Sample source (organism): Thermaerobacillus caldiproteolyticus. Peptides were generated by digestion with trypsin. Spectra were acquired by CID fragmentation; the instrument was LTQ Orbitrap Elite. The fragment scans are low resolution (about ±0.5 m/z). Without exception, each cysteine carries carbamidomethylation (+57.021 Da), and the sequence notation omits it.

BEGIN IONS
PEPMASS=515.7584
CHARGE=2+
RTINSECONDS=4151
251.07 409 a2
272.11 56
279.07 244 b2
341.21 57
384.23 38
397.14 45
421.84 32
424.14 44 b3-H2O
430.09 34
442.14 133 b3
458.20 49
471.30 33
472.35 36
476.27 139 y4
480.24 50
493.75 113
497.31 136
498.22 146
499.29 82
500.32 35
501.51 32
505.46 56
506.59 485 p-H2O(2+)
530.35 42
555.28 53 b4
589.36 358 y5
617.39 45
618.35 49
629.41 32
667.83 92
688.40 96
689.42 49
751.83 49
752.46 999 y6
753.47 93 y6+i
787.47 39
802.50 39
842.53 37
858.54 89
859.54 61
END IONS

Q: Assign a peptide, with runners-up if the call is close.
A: DYYIELSK (99%)